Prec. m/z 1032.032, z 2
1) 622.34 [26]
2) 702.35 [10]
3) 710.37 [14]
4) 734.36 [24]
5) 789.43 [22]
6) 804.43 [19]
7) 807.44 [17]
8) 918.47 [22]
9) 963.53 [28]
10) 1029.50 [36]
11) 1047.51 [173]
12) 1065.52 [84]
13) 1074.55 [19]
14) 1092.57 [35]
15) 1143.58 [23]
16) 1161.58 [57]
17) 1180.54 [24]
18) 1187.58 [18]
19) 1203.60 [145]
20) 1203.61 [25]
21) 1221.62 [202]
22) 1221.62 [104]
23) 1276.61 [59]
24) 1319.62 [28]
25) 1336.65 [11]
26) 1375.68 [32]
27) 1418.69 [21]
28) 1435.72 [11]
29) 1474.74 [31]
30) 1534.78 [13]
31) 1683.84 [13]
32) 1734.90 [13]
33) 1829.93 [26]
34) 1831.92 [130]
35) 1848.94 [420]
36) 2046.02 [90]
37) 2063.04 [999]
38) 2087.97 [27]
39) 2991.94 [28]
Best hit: VDNSLVVDEEVIEQYRR
Estimated confidence: 99%
Mods: none; Chemical formula: C88H143N25O32; Matched intensity: 62%; Protein match: D-proline reductase proprotein prdA (prdA, Q17ZY9); Position in protein: 343-359; Organism: Clostridioides difficile
Interpreted peaks:
  622.34 y4
  963.53 y7
  1092.57 y8
  1221.62 y9
  1336.65 y10
  1435.72 y11
  1534.78 y12
  1734.90 y14
  1848.94 y15
  734.36 y5-NH3
  1203.61 y9-H2O
  1319.62 y10-NH3
  1418.69 y11-NH3
  1831.92 y15-NH3
  710.37 b7-NH3
  2063.04 parent

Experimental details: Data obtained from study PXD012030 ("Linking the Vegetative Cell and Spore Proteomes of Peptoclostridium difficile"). The sample was taken from Clostridioides difficile 630. Bead-beating lysis, reduction/alkylation, Lys-C/trypsin digestion, C18 desalting, ZIC-HILIC fractionation into 10 fractions; nanoLC C18 (120 min gradient) on Apex Ultra 7 T FT-ICR, data-dependent MS/MS; 15N metabolic labelling of vegetative cells. Sample details: strain: 630; method: 15N metabolic labelling; ZIC-HILIC fractionation; nanoLC FT-ICR MS/MS. Protein digestion was performed with trypsin.